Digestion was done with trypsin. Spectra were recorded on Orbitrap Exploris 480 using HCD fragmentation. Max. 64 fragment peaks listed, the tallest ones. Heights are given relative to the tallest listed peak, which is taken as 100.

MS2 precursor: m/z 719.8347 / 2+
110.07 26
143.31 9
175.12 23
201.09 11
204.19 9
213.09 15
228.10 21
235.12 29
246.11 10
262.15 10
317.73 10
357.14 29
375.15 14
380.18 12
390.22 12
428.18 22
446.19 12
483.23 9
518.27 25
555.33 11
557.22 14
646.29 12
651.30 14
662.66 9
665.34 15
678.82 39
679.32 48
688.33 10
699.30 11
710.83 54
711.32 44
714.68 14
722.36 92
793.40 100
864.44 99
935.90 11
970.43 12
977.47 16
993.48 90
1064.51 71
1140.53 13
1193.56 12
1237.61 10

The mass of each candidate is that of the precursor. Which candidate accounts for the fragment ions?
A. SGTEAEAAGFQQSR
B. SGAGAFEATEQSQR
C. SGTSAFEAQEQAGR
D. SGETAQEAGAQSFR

SGTEAEAAGFQQSR (A). The b and y ions that match come to 14 for A, 3 for B, 4 for C and 6 for D.

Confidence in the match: 0.99
Interpreted peaks:
175.12: y1 +R
262.15: y2 +S
390.22: y3 +Q
518.27: y4 +Q
665.34: y5 +F
722.36: y6 +G
793.40: y7 +A
864.44: y8 +A
993.48: y9 +E
1064.51: y10 +A
1193.56: y11 +E
246.11: b3 +SGT
375.15: b4 +E
446.19: b5 +A
228.10: b3-H2O
357.14: b4-H2O
428.18: b5-H2O
557.22: b6-H2O
699.30: b8-H2O
710.83: precursor-H2O++
711.32: precursor-NH3++
201.09: internal-EA